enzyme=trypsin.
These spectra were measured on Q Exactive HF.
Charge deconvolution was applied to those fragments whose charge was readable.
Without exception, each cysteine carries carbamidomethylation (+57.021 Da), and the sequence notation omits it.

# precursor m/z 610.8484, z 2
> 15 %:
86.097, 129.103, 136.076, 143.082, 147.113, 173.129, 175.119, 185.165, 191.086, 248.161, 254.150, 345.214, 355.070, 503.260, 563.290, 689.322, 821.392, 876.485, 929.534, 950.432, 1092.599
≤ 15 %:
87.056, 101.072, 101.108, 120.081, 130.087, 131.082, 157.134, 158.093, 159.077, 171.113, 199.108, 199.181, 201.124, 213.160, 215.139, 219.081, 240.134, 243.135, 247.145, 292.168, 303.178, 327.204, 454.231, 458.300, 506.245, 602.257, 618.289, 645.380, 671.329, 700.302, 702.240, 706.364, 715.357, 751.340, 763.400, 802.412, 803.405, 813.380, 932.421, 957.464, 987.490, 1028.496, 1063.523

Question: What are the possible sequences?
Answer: KYGDLSVLPTK
ID confidence: 99%

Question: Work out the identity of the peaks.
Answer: 147.113 = y1, 248.161 = y2, 345.214 = y3, 458.300 = y4, 929.534 = y9, 1092.599 = y10, 292.168 = b2, 763.400 = b7, 876.485 = b8, 129.103 = y1-H2O, 130.087 = y1-NH3, 327.204 = y3-H2O, 101.108 = a1, 86.097 = imm(L/I), 136.076 = imm(Y)

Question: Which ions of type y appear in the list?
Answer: y1, y2, y3, y4, y9 and y10.